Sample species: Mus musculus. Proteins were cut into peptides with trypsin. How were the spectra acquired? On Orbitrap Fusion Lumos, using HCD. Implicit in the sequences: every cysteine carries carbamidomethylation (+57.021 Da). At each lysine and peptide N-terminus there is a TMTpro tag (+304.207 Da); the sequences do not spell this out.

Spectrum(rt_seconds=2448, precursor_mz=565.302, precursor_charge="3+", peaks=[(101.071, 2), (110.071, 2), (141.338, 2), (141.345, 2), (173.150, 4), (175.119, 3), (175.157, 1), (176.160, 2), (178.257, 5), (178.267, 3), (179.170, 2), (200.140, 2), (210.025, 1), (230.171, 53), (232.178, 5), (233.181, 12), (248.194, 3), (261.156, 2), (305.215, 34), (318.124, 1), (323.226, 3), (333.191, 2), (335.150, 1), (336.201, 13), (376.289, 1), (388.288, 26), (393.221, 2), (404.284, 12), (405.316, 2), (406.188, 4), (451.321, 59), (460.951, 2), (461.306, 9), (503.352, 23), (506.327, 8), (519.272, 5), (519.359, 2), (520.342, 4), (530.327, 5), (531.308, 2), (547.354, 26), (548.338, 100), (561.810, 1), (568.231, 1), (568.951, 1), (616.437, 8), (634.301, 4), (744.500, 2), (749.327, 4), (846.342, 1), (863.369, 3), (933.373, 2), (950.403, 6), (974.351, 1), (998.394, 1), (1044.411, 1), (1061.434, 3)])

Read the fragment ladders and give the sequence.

Charge 3+ and m/z 565.302 put the neutral mass of the precursor at 1692.884 Da.

Beginning at water plus a proton (19.018), read the y ions from the C-terminus:
y1 175.119: +156.101 = R
y2 335.150: +160.031 = C(+57.02)
y3 406.188: +71.038 = A
y4 519.272: +113.084 = L/I
y5 634.301: +115.029 = D
y6 749.327: +115.026 = D
y7 863.369: +114.042 = N
y8 950.403: +87.034 = S
Gap between the last y ion and the whole peptide (MH+): 743.49 = a gap (residues unknown)

Start at 1.007 (a proton) and follow the b series from the N-terminus:
b1 404.284: +403.277 = V with the terminal +304.21
b2 503.352: +99.068 = V
b3 616.437: +113.085 = L/I
b4 744.500: +128.063 = Q

The assignment is VVIQSNDDIACR, and calculation gives its mass as 1692.879 Da. The ladders do not distinguish L from I.

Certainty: confident
Peak identities: imm(Q) at 101.07, y1 at 175.12, tag ion at 305.22, y2-NH3 at 318.12, y2 at 335.15, a1 at 376.29, b1 at 404.28, y3 at 406.19, b2 at 503.35, y4 at 519.27, b3 at 616.44, y5 at 634.30, b4 at 744.50, y6 at 749.33, y7-NH3 at 846.34, y7 at 863.37, y8-NH3 at 933.37, y8 at 950.40, y9-NH3 at 1061.43